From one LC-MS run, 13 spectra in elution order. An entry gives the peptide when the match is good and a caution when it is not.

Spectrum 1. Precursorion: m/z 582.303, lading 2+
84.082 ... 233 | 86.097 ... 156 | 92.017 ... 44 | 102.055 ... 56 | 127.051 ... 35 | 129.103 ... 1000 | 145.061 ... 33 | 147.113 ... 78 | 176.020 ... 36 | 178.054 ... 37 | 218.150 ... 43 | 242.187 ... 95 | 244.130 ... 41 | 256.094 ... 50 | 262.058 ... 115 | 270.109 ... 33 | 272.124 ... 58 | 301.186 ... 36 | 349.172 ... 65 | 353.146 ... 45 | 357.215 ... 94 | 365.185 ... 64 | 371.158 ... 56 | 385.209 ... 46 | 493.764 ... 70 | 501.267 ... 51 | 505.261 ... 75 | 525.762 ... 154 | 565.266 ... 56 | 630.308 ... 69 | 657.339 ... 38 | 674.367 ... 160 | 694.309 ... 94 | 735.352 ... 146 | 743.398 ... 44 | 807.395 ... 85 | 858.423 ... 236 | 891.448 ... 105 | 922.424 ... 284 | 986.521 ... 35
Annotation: 129.10 -> y(1)-H2O, 922.42 -> y(8), 858.42 -> y(8)-CH4SO, 84.08 -> imm K-NH3, 86.10 -> imm L/I, 525.76 -> y(9)^2, 242.19 -> b(2), 357.22 -> b(3), 694.31 -> y(6), 807.40 -> y(7), 147.11 -> y(1), 493.76 -> y(9)-CH4SO^2, 630.31 -> y(6)-CH4SO, 365.19 -> y(3), 102.06 -> imm E, 565.27 -> y(5), 501.27 -> y(5)-CH4SO, 743.40 -> y(7)-CH4SO, 218.15 -> y(2), 301.19 -> y(3)-CH4SO, 986.52 -> y(9)-CH4SO
Peptide call: IKDIEAEM[Oxidation]AK
Confidence: 0.99
Molecular formula: C49H86N12O18S | Order taken from the database: A6-E7

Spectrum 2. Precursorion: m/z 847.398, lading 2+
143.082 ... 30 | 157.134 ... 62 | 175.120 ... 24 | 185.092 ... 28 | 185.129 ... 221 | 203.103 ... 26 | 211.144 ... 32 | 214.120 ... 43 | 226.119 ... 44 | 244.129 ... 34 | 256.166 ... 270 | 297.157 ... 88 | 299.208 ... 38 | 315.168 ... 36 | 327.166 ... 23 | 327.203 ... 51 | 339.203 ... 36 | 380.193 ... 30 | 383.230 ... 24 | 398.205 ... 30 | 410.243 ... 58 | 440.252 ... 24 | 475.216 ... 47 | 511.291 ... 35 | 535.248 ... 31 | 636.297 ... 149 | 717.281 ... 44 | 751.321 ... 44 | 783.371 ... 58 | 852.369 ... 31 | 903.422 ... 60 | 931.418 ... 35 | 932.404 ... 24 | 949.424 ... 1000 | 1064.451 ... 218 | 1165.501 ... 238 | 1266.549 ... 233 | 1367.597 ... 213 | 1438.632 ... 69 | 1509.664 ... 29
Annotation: 949.42 -> y(9), 256.17 -> b(3), 1165.50 -> y(11), 1266.55 -> y(12), 185.13 -> b(2), 1064.45 -> y(10), 1367.60 -> y(13), 636.30 -> y(6), 1438.63 -> y(14), 157.13 -> a(2), 410.24 -> b(5)-H2O, 327.20 -> b(4), 475.22 -> y(9)^2, 226.12 -> int AAT-H2O, 751.32 -> y(7), 214.12 -> int AAA, 299.21 -> a(4), 315.17 -> int AAAT, 931.42 -> y(9)-H2O, 511.29 -> b(6)-H2O, 244.13 -> int AAT, 852.37 -> y(8), 535.25 -> y(5), 143.08 -> int AA, 1509.66 -> y(15), 185.09 -> int TT-H2O, 203.10 -> int TT, 932.40 -> y(9)-NH3, 175.12 -> y(1)
Peptide call: IAAATTTDPTDTSAS[Formyl]SR
Confidence: 0.30
Not ruled out: IAAATTTDPTDTSASS[Formyl]R (prob. 0.30); IAAATTTDPTDTS[Formyl]ASSR (prob. 0.30)
Same sequence; the site is what is uncertain.

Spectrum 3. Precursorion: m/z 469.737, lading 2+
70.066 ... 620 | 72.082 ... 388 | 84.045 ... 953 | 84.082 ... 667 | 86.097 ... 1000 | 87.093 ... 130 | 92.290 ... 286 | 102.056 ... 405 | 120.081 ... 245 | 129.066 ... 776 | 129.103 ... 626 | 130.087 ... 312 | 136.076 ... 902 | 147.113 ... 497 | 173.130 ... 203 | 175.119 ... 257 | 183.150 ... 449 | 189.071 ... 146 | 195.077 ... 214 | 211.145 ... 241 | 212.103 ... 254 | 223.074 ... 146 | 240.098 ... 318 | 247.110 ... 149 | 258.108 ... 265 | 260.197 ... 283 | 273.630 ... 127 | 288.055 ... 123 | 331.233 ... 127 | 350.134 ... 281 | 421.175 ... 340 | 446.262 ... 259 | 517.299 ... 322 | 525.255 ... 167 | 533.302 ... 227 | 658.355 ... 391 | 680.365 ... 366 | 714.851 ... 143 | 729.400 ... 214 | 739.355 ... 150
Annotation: 86.10 -> imm L/I, 84.05 -> imm E-H2O, 136.08 -> imm Y, 84.08 -> imm K-NH3, 129.10 -> y(1)-H2O, 147.11 -> y(1), 102.06 -> a(1), 680.37 -> y(6), 421.18 -> b(3), 517.30 -> y(5), 240.10 -> b(2)-H2O, 130.09 -> y(1)-NH3, 260.20 -> y(2), 350.13 -> int YAD, 258.11 -> b(2), 446.26 -> y(4), 331.23 -> y(3)
Peptide call: EQYADAIK at M+1
Confidence: 0.99
Molecular formula: C41H64N10O15 | Order taken from the database: E1-Q2

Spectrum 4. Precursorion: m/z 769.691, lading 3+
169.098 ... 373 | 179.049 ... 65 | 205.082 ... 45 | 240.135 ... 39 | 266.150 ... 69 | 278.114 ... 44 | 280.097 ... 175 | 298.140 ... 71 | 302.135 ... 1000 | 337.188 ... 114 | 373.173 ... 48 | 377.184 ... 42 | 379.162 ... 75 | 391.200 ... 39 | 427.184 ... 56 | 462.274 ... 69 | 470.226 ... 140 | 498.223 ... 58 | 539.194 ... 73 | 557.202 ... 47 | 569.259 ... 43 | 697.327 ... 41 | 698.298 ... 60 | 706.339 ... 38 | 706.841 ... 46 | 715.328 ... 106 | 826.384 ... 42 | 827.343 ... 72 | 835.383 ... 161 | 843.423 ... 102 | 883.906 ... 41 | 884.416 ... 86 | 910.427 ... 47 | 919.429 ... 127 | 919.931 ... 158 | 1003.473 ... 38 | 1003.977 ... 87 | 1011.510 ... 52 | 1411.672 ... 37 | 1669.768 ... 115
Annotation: 302.14 -> y(3), 169.10 -> int PA, 835.38 -> b(16)^2, 919.93 -> b(18)^2 M+1, 470.23 -> y(5), 919.43 -> b(18)^2, 1669.77 -> b(16), 337.19 -> int PAPA, 715.33 -> b(7), 843.42 -> b(8), 1003.98 -> b(20)^2 M+1, 298.14 -> int PAE, 266.15 -> int PAP, 698.30 -> b(7)-NH3, 498.22 -> int PAEEA, 427.18 -> b(4)-NH3, 1011.51 -> b(10), 373.17 -> y(4), 910.43 -> b(18)-H2O^2, 706.84 -> b(14)^2 M+1, 205.08 -> y(2), 569.26 -> int PAEEAA, 883.91 -> b(17)^2, 240.14 -> b(2)-H2O, 706.34 -> b(14)^2, 1003.47 -> b(20)^2, 1411.67 -> b(14)
Peptide call: KEEGEAAKPAEEAAEEPAPAPAS[Formyl]
Confidence: 0.40

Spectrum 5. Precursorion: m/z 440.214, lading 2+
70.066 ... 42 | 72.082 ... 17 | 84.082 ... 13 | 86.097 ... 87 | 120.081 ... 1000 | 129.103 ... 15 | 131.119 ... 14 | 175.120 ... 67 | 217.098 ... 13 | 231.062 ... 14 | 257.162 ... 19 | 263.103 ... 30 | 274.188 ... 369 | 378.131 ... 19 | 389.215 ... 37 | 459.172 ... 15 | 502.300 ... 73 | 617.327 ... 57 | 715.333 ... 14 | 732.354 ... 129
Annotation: 120.08 -> imm F, 274.19 -> y(2), 732.35 -> y(6), 86.10 -> imm L/I, 502.30 -> y(4), 175.12 -> y(1), 617.33 -> y(5), 389.22 -> y(3), 263.10 -> b(2), 257.16 -> y(2)-NH3, 378.13 -> b(3), 72.08 -> imm V, 459.17 -> int N[Deamidated]DID, 715.33 -> y(6)-NH3, 231.06 -> int N[Deamidated]D
Peptide call: FN[Deamidated]DIDVR
Confidence: 0.99
Molecular formula: C38H58N10O14 | Order taken from the database: none

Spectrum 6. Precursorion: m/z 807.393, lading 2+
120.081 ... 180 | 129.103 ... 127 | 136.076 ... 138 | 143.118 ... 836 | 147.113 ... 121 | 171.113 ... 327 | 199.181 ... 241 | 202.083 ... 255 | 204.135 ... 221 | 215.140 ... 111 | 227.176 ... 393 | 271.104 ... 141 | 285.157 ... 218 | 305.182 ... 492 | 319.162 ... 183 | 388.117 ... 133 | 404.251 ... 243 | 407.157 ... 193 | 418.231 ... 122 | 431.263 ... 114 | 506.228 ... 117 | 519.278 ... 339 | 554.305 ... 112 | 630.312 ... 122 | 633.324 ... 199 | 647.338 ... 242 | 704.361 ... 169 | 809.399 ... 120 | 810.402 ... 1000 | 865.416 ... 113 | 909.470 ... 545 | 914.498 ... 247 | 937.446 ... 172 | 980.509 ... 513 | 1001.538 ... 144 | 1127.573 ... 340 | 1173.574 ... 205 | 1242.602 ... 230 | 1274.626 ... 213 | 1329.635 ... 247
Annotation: 810.40 -> y(7), 143.12 -> a(2), 909.47 -> y(8), 980.51 -> y(9), 305.18 -> y(3), 1127.57 -> y(10), 519.28 -> y(5), 171.11 -> b(2), 202.08 -> int NS, 1329.64 -> y(12), 404.25 -> y(4), 647.34 -> y(6), 1242.60 -> y(11), 204.14 -> y(2), 285.16 -> b(3), 407.16 -> int YQD, 120.08 -> imm F, 136.08 -> imm Y, 129.10 -> y(1)-H2O, 630.31 -> y(6)-NH3, 147.11 -> y(1), 506.23 -> int VYQD
Peptide call: GINSS[Formyl]FAVYQDVTGK
Confidence: 0.90
Molecular formula: C71H108N18O25 | Order taken from the database: G1-I2

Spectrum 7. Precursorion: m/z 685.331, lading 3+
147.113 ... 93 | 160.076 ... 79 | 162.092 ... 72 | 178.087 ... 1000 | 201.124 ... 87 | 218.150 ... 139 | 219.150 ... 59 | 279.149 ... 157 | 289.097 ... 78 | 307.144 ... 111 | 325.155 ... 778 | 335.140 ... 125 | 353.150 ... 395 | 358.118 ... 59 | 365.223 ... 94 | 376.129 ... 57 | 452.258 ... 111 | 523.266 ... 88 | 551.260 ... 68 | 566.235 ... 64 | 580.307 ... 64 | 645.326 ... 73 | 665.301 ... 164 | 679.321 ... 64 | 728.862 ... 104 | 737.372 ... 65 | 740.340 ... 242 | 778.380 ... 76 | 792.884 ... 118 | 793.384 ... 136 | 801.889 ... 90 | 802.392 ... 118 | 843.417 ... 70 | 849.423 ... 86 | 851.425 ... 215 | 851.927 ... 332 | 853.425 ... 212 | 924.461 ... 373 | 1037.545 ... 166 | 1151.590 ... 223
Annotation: 178.09 -> a(1), 325.16 -> a(2), 353.15 -> b(2), 924.46 -> y(8), 851.93 -> y(15)^2 M+1, 740.34 -> y(6), 1151.59 -> y(10), 851.43 -> y(15)^2, 853.43 -> y(7), 1037.55 -> y(9), 218.15 -> y(2), 793.38 -> y(14)-NH3^2, 335.14 -> b(2)-H2O, 802.39 -> y(14)^2 M+1, 792.88 -> y(14)-H2O^2, 728.86 -> y(13)-NH3^2, 365.22 -> y(3), 147.11 -> y(1), 801.89 -> y(14)^2, 201.12 -> y(2)-NH3, 289.10 -> int C[Carbamidomethyl]Q, 737.37 -> y(13)^2, 580.31 -> y(5), 358.12 -> int C[Carbamidomethyl]QS-H2O, 376.13 -> int C[Carbamidomethyl]QS
Peptide call: [Acetyl]-YFVEQGHNIALC[Carbamidomethyl]QSFAK
Confidence: 0.85
Molecular formula: C93H136N24O27S | Order taken from the database: Y1-F2, Q5-H7, Q13-S14

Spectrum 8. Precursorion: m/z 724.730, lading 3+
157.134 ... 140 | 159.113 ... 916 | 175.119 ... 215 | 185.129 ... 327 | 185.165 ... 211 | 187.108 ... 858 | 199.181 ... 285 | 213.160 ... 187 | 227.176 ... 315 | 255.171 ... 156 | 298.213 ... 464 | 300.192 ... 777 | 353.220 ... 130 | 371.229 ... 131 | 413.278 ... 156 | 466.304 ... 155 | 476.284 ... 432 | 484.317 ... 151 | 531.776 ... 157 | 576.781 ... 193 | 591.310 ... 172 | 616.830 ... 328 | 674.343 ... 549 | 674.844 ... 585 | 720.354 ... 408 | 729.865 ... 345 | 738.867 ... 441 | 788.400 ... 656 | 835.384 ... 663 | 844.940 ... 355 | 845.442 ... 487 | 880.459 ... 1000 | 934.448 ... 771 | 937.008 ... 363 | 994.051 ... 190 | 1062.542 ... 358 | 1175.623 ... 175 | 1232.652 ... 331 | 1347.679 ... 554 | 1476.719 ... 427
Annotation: 880.46 -> y(16)^2, 159.11 -> a(2), 187.11 -> b(2), 300.19 -> b(3), 934.45 -> y(8), 835.38 -> y(7), 788.40 -> y(14)^2, 674.84 -> y(12)^2 M+1, 1347.68 -> y(12), 674.34 -> y(12)^2, 845.44 -> y(15)^2 M+1, 298.21 -> int ILA, 738.87 -> y(13)^2, 476.28 -> y(4), 1476.72 -> y(13), 720.35 -> y(6), 937.01 -> y(17)^2, 1062.54 -> y(9), 844.94 -> y(15)^2, 729.87 -> y(13)-H2O^2, 1232.65 -> y(11), 616.83 -> y(11)^2, 185.13 -> int LA, 227.18 -> int IL, 199.18 -> int IL-CO, 175.12 -> y(1), 185.17 -> int VI-CO, 213.16 -> int VI, 1175.62 -> y(10), 591.31 -> y(5), 531.78 -> y(9)^2, 413.28 -> b(4), 466.30 -> b(5)-H2O, 484.32 -> b(5), 157.13 -> int LA-CO
Peptide call: SVILALVEN[Deamidated]GLKVDEDTVTR
Confidence: 0.99
Molecular formula: C94H162N24O34 | Order taken from the database: S1-V2, T17-T19

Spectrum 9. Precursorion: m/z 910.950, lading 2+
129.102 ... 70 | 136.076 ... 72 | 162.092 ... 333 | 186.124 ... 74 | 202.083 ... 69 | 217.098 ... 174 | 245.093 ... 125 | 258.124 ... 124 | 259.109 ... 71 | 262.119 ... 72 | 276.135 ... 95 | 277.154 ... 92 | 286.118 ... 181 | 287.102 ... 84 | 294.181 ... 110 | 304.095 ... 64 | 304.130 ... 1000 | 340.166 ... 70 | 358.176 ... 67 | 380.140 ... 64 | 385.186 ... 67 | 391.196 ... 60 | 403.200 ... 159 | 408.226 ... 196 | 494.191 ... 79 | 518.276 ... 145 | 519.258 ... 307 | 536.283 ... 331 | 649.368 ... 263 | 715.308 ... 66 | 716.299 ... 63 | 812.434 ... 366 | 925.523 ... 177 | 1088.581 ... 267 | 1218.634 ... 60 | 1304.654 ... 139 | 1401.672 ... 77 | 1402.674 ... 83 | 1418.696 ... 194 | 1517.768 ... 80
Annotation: 304.13 -> b(2), 812.43 -> y(6), 162.09 -> a(1), 536.28 -> y(4), 519.26 -> y(4)-NH3, 1088.58 -> y(8), 649.37 -> y(5), 408.23 -> y(3), 1418.70 -> y(11), 286.12 -> b(2)-H2O, 925.52 -> y(7), 403.20 -> b(3), 518.28 -> y(4)-H2O, 1304.65 -> y(10), 294.18 -> y(2), 276.14 -> a(2), 277.15 -> y(2)-NH3, 287.10 -> b(2)-NH3, 1402.67 -> y(11)-NH3 M+1, 1517.77 -> y(12), 494.19 -> int NSEY, 1401.67 -> y(11)-NH3, 136.08 -> imm Y, 262.12 -> int NF, 129.10 -> y(1)-H2O, 202.08 -> int NS, 385.19 -> b(3)-H2O, 715.31 -> b(6)-H2O, 391.20 -> y(3)-NH3
Peptide call: [Acetyl]-FNVNSEYLYIQNFK
Confidence: 0.75

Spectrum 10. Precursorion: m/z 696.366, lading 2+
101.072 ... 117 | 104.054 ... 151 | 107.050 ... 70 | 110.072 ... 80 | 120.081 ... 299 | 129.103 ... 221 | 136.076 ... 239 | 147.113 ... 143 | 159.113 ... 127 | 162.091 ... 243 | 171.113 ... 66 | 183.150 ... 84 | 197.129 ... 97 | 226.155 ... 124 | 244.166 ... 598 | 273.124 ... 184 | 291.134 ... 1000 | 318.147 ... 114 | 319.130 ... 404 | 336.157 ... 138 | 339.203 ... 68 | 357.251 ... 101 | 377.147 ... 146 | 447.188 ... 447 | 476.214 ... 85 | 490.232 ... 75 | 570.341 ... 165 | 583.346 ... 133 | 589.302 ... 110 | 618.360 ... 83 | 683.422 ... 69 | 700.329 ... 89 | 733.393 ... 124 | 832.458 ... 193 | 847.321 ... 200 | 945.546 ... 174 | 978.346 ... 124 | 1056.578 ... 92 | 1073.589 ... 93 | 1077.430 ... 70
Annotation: 291.13 -> a(2), 244.17 -> y(2), 447.19 -> b(3), 319.13 -> b(2), 120.08 -> imm F, 136.08 -> imm Y, 129.10 -> y(1)-H2O, 832.46 -> y(7), 945.55 -> y(8), 377.15 -> int DNF, 147.11 -> y(1), 226.16 -> y(2)-H2O, 733.39 -> y(6), 101.07 -> imm Q, 357.25 -> y(3), 1056.58 -> y(9)-NH3, 476.21 -> int VDNF, 618.36 -> y(5), 490.23 -> int DNFL
Peptide call: [Delta:H(2)C(2)]-EYQIVDNFLPK
Confidence: 0.90
Order taken from the database: E1-Y2, N7-F8

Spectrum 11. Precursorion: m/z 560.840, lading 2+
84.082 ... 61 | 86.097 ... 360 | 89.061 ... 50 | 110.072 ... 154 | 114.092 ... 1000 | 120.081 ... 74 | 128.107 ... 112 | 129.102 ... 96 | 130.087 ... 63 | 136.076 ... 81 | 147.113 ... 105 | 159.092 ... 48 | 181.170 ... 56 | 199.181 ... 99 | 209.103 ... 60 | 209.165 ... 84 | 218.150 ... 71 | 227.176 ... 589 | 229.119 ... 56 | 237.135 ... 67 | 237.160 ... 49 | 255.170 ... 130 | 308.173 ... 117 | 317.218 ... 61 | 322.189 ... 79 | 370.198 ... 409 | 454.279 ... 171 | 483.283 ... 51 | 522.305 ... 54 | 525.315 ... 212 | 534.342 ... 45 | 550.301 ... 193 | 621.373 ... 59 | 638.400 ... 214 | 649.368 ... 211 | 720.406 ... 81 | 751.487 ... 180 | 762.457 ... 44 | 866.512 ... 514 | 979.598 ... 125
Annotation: 114.09 -> a(1), 227.18 -> a(2), 866.51 -> y(8), 370.20 -> b(3), 86.10 -> imm L/I, 638.40 -> y(6), 525.32 -> y(5), 751.49 -> y(7), 454.28 -> y(4), 110.07 -> imm H, 255.17 -> b(2), 979.60 -> y(9), 308.17 -> int AHV, 147.11 -> y(1), 129.10 -> y(1)-H2O, 322.19 -> int LAH, 218.15 -> y(2), 237.14 -> int HV, 130.09 -> y(1)-NH3, 84.08 -> imm K-NH3, 317.22 -> y(3), 209.10 -> int AH, 621.37 -> y(6)-NH3, 229.12 -> int LD, 483.28 -> b(4), 237.16 -> b(2)-H2O
Peptide call: [Acetyl]-VLDLLAHVAK
Confidence: 0.85
Molecular formula: C52H89N13O14 | Order taken from the database: none

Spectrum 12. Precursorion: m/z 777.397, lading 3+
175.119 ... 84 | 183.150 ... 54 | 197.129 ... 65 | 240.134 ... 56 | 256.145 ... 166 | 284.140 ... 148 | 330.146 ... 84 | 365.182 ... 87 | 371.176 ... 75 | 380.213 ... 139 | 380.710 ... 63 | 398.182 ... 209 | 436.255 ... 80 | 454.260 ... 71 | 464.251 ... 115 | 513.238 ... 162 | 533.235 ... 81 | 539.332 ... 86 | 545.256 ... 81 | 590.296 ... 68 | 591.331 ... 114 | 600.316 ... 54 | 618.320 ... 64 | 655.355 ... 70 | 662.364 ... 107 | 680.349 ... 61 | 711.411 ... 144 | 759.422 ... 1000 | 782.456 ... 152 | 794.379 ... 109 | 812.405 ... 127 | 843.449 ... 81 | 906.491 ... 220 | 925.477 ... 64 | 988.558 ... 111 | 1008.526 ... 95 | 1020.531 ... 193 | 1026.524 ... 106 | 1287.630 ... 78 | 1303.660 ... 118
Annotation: 759.42 -> y(7), 906.49 -> y(8), 398.18 -> int PWN, 1020.53 -> y(9), 256.15 -> int PW-CO, 284.14 -> int PW, 380.21 -> y(7)^2, 812.41 -> b(8), 1303.66 -> y(11), 464.25 -> b(5)-H2O, 591.33 -> y(5), 794.38 -> b(8)-H2O, 662.36 -> y(6), 1026.52 -> b(10), 1008.53 -> b(10)-H2O, 365.18 -> b(4)-H2O, 175.12 -> y(1), 371.18 -> int PAAM, 197.13 -> int PV, 925.48 -> b(9), 240.13 -> int PAA
Peptide call: EPVGVC[Carbamidomethyl]GIITPWNFPAAMITR at M+1
Confidence: 0.45
Not ruled out: EPVGVC[Carbamidomethyl]GLITPWNFPAAMITR at M+1 (prob. 0.45)
Mass alone cannot separate the I and L versions.

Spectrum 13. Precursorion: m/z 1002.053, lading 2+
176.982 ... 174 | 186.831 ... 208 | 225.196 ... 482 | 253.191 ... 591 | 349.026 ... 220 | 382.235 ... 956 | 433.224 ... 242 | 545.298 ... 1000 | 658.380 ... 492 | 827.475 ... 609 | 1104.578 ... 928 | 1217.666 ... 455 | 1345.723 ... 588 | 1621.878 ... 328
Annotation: 545.30 -> b(4), 382.24 -> b(3), 1104.58 -> y(10), 827.48 -> y(8), 253.19 -> b(2), 1345.72 -> y(12), 658.38 -> b(5), 225.20 -> a(2), 1217.67 -> y(11), 1621.88 -> y(14)
Peptide call: [Delta:H(2)C(2)]-ILEYLQIYNPILASGNR
Confidence: 0.90
Order taken from the database: I1-L2, Y8-N9, P10-R17

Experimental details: Taxonomy: Fusarium graminearum. Sample conditions: extract: stress granule-enriched fraction. The digestion used trypsin. Instrument | Q Exactive.